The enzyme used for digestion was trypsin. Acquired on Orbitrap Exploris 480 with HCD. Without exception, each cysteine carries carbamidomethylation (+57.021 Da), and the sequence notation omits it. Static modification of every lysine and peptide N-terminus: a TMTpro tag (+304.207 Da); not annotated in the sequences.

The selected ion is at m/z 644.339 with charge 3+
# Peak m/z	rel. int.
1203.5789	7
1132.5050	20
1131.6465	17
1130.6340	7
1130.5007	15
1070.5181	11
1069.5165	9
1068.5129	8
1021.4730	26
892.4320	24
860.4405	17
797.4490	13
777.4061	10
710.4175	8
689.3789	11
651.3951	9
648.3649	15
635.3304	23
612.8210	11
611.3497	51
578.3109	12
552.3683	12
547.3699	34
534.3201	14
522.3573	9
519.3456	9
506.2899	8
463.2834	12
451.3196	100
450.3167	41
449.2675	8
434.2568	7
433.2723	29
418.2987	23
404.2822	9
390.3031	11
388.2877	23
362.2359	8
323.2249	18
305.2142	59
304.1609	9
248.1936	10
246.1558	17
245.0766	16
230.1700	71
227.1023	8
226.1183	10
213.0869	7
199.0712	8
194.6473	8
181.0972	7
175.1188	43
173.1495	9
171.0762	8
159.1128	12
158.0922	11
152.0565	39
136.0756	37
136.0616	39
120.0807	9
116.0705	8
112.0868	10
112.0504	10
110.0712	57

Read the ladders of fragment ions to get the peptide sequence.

A precursor at m/z 644.339 with charge 3+ means a neutral mass of 1929.995 Da.

y ions, from the C-terminus, starting at water plus a proton (19.018):
y1 451.3196: +432.3018 = K(+304.21)
y2 611.3497: +160.0301 = C(+57.02)
y3 710.4175: +99.0678 = V
y4 797.4490: +87.0315 = S
Gap from the last y ion to MH+: 1133.55 = unidentified residues

Here is the b series, read from the N-terminus and starting from a proton (1.007):
b1 433.2723: +432.2650 = Q with the terminal +304.21
b2 534.3201: +101.0478 = T
b3 648.3649: +114.0448 = N
b4 777.4061: +129.0412 = E
b5 892.4320: +115.0259 = D
b6 1021.4730: +129.0410 = E

The complement of y 797.4490 lies 113.09 from b 1021.4730: L/I

Record: peptide QTNEDELSVCK, matched; mass 1929.996 Da, calculated. The masses do not tell L from I, so that choice is not read from the ladders.

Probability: 99%
Annotated peaks: whole tag (305.2142) | b1 (433.2723) | y1 (451.3196) | b2 (534.3201) | y2 (611.3497) | b3 (648.3649) | y3 (710.4175) | b4 (777.4061) | y4 (797.4490) | b5 (892.4320) | b6 (1021.4730) | b8-H2O (1203.5789)